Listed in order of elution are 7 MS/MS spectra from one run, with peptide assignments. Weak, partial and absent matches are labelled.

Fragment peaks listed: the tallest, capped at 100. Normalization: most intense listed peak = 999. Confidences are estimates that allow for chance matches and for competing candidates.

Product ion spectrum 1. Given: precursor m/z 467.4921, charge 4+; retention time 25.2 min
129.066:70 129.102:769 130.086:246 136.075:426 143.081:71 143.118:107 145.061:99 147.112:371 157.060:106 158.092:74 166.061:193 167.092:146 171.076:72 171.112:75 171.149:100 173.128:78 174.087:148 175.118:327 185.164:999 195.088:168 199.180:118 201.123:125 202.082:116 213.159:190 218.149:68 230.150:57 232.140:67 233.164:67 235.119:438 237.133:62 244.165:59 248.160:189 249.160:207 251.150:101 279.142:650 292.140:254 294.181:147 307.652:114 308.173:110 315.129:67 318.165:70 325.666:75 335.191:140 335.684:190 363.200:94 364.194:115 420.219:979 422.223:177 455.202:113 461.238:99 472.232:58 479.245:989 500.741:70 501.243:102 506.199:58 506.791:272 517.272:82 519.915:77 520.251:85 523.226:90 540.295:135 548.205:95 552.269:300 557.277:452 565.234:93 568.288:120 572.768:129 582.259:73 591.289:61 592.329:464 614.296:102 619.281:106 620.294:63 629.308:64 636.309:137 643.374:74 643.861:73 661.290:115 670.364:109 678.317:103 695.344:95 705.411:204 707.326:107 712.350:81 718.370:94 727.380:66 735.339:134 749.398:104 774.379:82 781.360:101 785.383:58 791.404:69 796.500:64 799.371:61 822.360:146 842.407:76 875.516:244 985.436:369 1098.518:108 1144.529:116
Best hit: LVPHYISGSAD(+57.02)LHGSTR (0.50)
Identified fragments:
| m/z | ion |
|---|---|
| 136.075 | immonium Y |
| 158.092 | y1-17 |
| 175.118 | y1 |
| 185.164 | a2 |
| 213.159 | b2 |
| 279.142 | y5^2 |
| 308.173 | internal LHG |
| 335.684 | y6^2 |
| 363.200 | y3 |
| 420.219 | y4 |
| 500.741 | y9^2 |
| 501.243 | internal HYIS |
| 519.915 | y14^3 |
| 520.251 | y10-18^2 |
| 552.269 | y15^3 |
| 557.277 | y5 |
| 572.768 | y11^2 |
| 592.329 | b5-18 |
| 629.308 | y12^2 |
| 670.364 | y6 |
| 705.411 | b6-18 |
| 842.407 | y7 |
| 1144.529 | y11 |

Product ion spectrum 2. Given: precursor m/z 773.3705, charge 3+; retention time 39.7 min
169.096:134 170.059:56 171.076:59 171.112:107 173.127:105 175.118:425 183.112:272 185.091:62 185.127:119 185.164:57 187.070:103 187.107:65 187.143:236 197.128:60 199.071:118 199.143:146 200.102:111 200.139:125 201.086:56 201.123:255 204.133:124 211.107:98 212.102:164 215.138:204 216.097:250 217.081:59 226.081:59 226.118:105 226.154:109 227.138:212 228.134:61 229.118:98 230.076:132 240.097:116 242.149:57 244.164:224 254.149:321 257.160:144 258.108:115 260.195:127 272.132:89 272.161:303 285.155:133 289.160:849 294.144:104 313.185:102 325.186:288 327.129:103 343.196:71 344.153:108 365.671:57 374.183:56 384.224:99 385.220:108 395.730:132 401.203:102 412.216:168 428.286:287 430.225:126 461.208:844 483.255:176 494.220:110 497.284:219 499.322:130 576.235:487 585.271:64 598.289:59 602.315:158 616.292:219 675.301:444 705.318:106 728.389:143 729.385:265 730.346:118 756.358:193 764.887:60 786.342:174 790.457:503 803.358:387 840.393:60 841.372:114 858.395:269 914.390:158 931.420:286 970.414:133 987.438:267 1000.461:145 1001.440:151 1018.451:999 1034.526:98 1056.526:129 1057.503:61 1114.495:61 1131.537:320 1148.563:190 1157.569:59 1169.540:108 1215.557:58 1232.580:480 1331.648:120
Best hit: (+57.02)-LTASADNQEVTISQQVDGDNR (0.70)
Identified fragments:
| m/z | ion |
|---|---|
| 171.112 | b1 |
| 173.127 | internal VT-28 |
| 175.118 | y1 |
| 183.112 | internal VT-18 |
| 187.070 | internal AD |
| 187.143 | internal TI-28 |
| 197.128 | internal TI-18 |
| 200.139 | internal QV-28 |
| 201.123 | internal VT |
| 211.107 | internal EV-18 |
| 215.138 | internal TI |
| 216.097 | internal SQ |
| 228.134 | internal QV |
| 229.118 | internal EV |
| 230.076 | internal DN |
| 240.097 | internal QE-18 |
| 244.164 | a2 |
| 254.149 | b2-18 |
| 258.108 | internal QE |
| 272.132 | y2-17 |
| 272.161 | b2 |
| 289.160 | y2 |
| 325.186 | b3-18 |
| 343.196 | b3 |
| 344.153 | internal SQQ |
| 412.216 | b4-18 |
| 430.225 | b4 |
| 461.208 | y4 |
| 483.255 | b5-18 |
| 576.235 | y5 |
| 616.292 | b6 |
| 675.301 | y6 |
| 786.342 | y7-17 |
| 803.358 | y7 |
| 841.372 | b8-17 |
| 858.395 | b8 |
| 914.390 | y8-17 |
| 931.420 | y8 |
| 970.414 | b9-17 |
| 987.438 | b9 |
| 1018.451 | y9 |
| 1131.537 | y10 |
| 1169.540 | b11-18 |
| 1215.557 | y11-17 |
| 1232.580 | y11 |
| 1331.648 | y12 |

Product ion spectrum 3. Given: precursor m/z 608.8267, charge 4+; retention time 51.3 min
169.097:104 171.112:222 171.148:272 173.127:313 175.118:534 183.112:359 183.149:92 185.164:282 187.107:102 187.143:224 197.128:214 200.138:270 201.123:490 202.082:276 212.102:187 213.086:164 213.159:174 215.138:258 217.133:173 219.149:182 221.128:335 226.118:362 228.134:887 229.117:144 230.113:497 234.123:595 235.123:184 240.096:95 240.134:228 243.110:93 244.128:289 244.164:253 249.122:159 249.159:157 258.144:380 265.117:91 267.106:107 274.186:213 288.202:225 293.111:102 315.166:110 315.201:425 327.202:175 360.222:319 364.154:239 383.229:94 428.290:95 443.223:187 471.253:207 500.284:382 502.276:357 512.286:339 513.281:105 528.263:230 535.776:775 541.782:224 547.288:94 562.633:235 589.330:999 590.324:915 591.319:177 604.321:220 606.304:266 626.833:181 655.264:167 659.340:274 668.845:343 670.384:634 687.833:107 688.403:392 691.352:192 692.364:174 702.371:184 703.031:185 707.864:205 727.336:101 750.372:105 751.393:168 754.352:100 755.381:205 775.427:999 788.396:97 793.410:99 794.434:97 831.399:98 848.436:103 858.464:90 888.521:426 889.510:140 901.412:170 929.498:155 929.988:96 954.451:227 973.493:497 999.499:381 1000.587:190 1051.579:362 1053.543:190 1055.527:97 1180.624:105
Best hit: (+57.02)-LGVTFDKISPHEYLSVTQNVK (0.80)
Identified fragments:
| m/z | ion |
|---|---|
| 171.112 | b1 |
| 200.138 | a2 |
| 228.134 | b2 |
| 240.134 | internal GVT-18 |
| 258.144 | internal GVT |
| 327.202 | b3 |
| 360.222 | y3 |
| 443.223 | internal VTQN |
| 471.253 | y4-17 |
| 589.330 | y5 |
| 604.321 | prec-18^4 |
| 626.833 | b11^2 |
| 659.340 | y11^2 |
| 670.384 | y6-18 |
| 688.403 | y6 |
| 691.352 | b12^2 |
| 707.864 | y12^2 |
| 727.336 | internal PHEYLS |
| 751.393 | y13^2 |
| 775.427 | y7 |
| 888.521 | y8 |
| 929.498 | y16^2 |
| 1051.579 | y9 |
| 1053.543 | y18^2 |
| 1180.624 | y10 |

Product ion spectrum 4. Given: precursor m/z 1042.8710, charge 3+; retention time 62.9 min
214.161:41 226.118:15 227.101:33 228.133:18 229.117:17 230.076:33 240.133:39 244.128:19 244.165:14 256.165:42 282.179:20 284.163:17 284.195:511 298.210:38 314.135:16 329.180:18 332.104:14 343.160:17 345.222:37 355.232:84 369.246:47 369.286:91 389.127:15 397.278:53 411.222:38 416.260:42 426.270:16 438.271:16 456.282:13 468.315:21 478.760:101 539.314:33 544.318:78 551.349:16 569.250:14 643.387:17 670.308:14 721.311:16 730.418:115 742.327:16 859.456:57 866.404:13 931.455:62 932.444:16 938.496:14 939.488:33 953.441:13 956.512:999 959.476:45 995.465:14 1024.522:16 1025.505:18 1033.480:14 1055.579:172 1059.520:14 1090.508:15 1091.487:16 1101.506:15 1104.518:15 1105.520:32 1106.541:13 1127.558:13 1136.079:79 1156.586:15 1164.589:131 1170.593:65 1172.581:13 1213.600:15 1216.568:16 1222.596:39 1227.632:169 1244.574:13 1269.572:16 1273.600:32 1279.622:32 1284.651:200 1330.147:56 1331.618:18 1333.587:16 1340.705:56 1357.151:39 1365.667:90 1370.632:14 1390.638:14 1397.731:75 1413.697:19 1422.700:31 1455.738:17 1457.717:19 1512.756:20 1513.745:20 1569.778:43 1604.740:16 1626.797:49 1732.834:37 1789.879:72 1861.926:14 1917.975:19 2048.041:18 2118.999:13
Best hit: VLAIATDDPLAEKYNDIGD(+57.02)VPESVQAGIR (0.45); VLAIATDDPLAEKYND(+57.02)IGDVPESVQAGIR (0.20); VLAIATDDPLAEK(+57.02)YNDIGDVPESVQAGIR (0.05)
Too few site-determining ions to place the modification firmly.
Identified fragments under the best match:
| m/z | ion |
|---|---|
| 227.101 | internal PE |
| 228.133 | internal VQ |
| 229.117 | internal DI |
| 230.076 | internal ND |
| 256.165 | internal AIA |
| 282.179 | internal PLA |
| 284.195 | b3 |
| 298.210 | internal LAI |
| 314.135 | internal PES |
| 329.180 | internal AEK |
| 343.160 | internal NDI |
| 345.222 | y3 |
| 369.246 | internal LAIA |
| 369.286 | a4 |
| 397.278 | b4 |
| 411.222 | internal PLAE |
| 416.260 | y4 |
| 468.315 | b5 |
| 478.760 | y9^2 |
| 539.314 | internal PLAEK |
| 544.318 | y5 |
| 551.349 | b6-18 |
| 643.387 | y6 |
| 730.418 | y7 |
| 859.456 | y8 |
| 938.496 | y9-18 |
| 939.488 | y9-17 |
| 956.512 | y9 |
| 959.476 | y17^2 |
| 1055.579 | y10 |
| 1059.520 | y19^2 |
| 1164.589 | y21^2 |
| 1213.600 | y22-17^2 |
| 1227.632 | y11 |
| 1279.622 | y23^2 |
| 1284.651 | y12 |
| 1330.147 | y24^2 |
| 1357.151 | y25-17^2 |
| 1365.667 | y25^2 |
| 1397.731 | y13 |
| 1413.697 | y26-17^2 |
| 1457.717 | y27^2 |
| 1512.756 | y14 |
| 1626.797 | y15 |
| 1789.879 | y16 |
| 1917.975 | y17 |

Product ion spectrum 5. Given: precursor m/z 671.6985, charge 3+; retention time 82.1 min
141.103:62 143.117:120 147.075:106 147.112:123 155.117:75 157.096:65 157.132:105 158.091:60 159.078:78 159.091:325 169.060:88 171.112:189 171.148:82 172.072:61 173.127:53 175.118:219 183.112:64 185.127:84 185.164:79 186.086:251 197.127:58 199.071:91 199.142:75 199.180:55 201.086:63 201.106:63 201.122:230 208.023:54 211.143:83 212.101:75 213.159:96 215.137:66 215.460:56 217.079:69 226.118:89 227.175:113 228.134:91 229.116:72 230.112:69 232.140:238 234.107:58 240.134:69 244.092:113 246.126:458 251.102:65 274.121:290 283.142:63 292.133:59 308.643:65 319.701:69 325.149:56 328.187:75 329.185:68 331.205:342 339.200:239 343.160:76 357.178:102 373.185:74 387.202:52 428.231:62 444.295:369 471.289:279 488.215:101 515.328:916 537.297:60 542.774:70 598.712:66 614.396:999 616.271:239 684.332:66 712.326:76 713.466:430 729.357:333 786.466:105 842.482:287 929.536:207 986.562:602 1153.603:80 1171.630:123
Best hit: no peptide assigned

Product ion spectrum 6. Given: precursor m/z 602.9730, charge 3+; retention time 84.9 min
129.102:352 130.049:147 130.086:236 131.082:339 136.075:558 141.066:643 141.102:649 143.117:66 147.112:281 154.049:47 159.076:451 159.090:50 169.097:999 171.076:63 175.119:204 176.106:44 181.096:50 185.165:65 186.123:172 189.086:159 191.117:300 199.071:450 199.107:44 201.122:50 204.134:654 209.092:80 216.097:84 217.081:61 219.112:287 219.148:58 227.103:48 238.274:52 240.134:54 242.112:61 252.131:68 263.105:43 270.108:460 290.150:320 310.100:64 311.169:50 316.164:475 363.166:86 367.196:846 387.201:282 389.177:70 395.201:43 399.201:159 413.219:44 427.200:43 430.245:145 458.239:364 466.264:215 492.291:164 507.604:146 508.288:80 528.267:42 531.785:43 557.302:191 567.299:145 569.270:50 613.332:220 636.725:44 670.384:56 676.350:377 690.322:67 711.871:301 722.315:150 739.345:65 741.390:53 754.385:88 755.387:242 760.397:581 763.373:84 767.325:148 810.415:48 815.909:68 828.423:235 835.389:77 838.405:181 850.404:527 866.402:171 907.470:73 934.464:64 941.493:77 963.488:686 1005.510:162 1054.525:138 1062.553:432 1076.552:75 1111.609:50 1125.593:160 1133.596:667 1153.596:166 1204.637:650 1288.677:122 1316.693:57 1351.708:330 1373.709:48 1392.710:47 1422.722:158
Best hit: not identified

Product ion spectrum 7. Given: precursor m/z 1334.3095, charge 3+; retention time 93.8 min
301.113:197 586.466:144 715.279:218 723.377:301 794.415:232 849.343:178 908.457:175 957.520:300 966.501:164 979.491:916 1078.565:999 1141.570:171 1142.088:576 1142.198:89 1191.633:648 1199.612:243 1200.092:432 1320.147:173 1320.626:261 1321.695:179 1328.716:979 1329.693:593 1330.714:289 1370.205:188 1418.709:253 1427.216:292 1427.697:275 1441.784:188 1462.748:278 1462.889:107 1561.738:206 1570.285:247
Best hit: AEVDGQDFTNANVELDANNAGADLNIHLVANAGSAFSVR as its M+1 isotope (0.25); AEVDGQDFTNANVELDANN(+0.98)AGADLNIHLVANAGSAFSVR (0.20); AEVDGQDFTNANVELDAN(+0.98)NAGADLNIHLVANAGSAFSVR (0.20); AEVDGQDFTNANVELDANNAGADLN(+0.98)IHLVANAGSAFSVR (0.15)
Identified fragments under the best match:
| m/z | ion |
|---|---|
| 301.113 | internal DGQ |
| 715.279 | b7 |
| 723.377 | y7 |
| 794.415 | y8 |
| 908.457 | y9 |
| 979.491 | y10 |
| 1078.565 | y11 |
| 1141.570 | y23^2 |
| 1191.633 | y12 |
| 1320.147 | y26^2 |
| 1328.716 | y13 |
| 1441.784 | y14 |

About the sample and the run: The biological source of the sample is Phaeodactylum tricornutum. Cells grown in Mf medium, then 3 days iron-deficient ± 1 µM Ga(III)-DFCH; sonication with digitonin, acetone precipitation, trypsin digestion, ZipTip desalting; nanoLC C18 50 cm, 2 h gradient, Q Exactive Plus, HCD Top20 DDA. Recorded for this sample: material: cells. The protein sample was treated with trypsin for digestion. Spectra from Q Exactive Plus.